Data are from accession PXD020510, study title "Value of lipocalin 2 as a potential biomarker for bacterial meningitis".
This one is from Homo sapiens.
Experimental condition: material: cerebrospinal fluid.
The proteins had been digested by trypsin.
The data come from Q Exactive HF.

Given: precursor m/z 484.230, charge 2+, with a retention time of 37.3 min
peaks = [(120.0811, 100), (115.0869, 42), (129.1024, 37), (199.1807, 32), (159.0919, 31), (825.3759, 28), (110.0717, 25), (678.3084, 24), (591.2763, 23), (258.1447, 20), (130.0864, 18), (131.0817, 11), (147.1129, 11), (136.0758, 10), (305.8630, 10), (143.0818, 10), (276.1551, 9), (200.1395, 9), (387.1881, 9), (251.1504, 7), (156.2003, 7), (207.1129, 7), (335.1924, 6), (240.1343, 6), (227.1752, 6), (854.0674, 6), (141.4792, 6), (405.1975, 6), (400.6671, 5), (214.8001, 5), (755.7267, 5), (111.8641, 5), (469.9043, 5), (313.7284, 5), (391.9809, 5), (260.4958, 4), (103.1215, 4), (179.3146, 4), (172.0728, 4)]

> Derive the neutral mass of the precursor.
966.445 Da = 2 × (m/z − 1.00728).

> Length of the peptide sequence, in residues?
Its length is 8 residues.

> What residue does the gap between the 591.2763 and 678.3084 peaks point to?
The spacing of 87.0321 matches serine (S), whose residue mass is 87.0320.

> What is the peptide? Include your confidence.
AAFSWEEK (99%)

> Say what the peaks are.
a2 115.0869
imm. F 120.0811
y1-H2O 129.1024
y1-NH3 130.0864
b2 143.0818
y1 147.1129
imm. W 159.0919
y2-H2O 258.1447
y2 276.1551
y3-H2O 387.1881
y3 405.1975
y4 591.2763
y5 678.3084
y6 825.3759

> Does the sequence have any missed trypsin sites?
No missed cleavages.

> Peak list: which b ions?
b2.